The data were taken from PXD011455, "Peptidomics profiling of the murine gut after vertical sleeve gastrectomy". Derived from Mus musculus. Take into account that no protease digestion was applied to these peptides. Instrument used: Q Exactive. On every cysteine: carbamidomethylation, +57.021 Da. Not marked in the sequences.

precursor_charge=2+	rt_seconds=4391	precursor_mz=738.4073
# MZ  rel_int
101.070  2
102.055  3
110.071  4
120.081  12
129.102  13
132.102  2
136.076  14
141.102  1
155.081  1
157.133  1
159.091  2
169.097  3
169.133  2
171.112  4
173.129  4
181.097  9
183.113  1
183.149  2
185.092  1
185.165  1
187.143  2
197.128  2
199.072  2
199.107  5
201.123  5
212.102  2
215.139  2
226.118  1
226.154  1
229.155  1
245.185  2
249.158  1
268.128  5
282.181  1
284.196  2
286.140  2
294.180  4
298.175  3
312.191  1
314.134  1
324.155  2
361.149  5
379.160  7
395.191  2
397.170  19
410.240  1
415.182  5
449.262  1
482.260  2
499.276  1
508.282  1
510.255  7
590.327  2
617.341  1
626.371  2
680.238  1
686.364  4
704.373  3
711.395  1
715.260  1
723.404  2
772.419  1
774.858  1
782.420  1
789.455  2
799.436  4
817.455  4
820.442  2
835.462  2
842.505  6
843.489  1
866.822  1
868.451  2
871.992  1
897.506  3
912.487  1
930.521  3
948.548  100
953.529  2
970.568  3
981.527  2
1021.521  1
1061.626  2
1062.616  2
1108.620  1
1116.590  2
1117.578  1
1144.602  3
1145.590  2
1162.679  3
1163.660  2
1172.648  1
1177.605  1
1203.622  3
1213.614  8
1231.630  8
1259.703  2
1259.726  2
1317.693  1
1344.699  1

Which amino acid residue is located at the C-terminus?
The residue is leucine or isoleucine (L/I).

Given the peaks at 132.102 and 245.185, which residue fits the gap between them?
Taking the difference yields 113.083, in agreement with leucine or isoleucine (L/I), residue mass 113.084.

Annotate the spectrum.
| m/z | ion |
|---|---|
| 132.10 | y1 +L |
| 245.19 | y2 +L |
| 948.55 | y8 |
| 1061.63 | y9 +I |
| 1162.68 | y10 +T |
| 1259.73 | y11 +P |
| 314.13 | b3 +[Acetyl]-SSP |
| 415.18 | b4 +T |
| 868.45 | b8 |
| 981.53 | b9 +L |
| 1144.60 | b10 +Y |
| 1231.63 | b11 +S |
| 1344.70 | b12 +L |
| 199.07 | b2-H2O |
| 397.17 | b4-H2O |
| 510.26 | b5-H2O |
| 482.26 | b9-H2O++ |
| 1213.61 | b11-H2O |
| 102.06 | a1 |
| 286.14 | a3 |
| 171.11 | internal PT-CO |
| 173.13 | internal SL-CO |
| 181.10 | internal PT-H2O |
| 183.11 | internal SL-H2O |
| 185.09 | internal SP |
| 187.14 | internal TI-CO |
| 197.13 | internal TI-H2O |
| 199.11 | internal PT |
| 201.12 | internal SL |
| 215.14 | internal TI |
| 294.18 | internal PTI-H2O |
| 298.18 | internal IPS |
| 312.19 | internal PTI |
| 617.34 | internal PSRLY |
| 704.37 | internal PSRLYS |
| 136.08 | immonium Y |

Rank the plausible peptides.
[Acetyl]-SSPTIPSRLYSLL - 99%

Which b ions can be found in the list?
b3, b4, b8, b9, b10, b11 and b12.

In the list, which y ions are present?
y1, y2, y8, y9, y10 and y11.